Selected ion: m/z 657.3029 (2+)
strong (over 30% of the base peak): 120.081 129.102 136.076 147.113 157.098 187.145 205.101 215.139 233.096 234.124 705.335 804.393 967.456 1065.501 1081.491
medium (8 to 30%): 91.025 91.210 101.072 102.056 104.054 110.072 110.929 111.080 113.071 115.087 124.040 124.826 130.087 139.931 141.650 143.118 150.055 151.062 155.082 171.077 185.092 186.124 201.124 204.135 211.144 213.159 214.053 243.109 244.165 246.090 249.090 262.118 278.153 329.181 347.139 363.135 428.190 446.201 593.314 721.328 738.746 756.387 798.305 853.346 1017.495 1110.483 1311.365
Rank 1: TM(+15.99)NFVNQNAMK (prob. 95%)
Modified residues: oxidation on M2 | Calculated monoisotopic mass: 1312.5904 Da | Mass error: +0.7 ppm | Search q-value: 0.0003 | Taxon: Anaerostipes caccae | Neutral mass: 1312.591 Da | Order not shown by the fragments: T1-M2, F4-V5, N6-A9
Interpreted peaks:
147.11: y1+
278.15: y2+
705.34: y6+
249.09: b2+
363.14: b3+
129.10: y1-H2O+
130.09: y1-NH3+
446.20: y4-NH3+
185.09: b2-CH4SO+
428.19: int NQNA
101.07: imm(Q)
104.05: imm(M)
120.08: imm(F)

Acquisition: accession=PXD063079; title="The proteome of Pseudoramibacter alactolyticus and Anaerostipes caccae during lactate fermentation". Species in the dataset: Anaerostipes caccae and Pseudoramibacter alactolyticus. Mid-exponential cell pellets lysed by bead beating in deoxycholate/B-PER, TCA precipitation, reduction/alkylation, trypsin digestion, C18 tip cleanup; label-free nanoLC-MS/MS on Q Exactive, C18, positive mode, Top10 DDA. Sample conditions: material: cells; time: mid-exponential phase. The protein sample was treated with trypsin for digestion. Tandem mass spectra were obtained on Q Exactive by means of HCD fragmentation.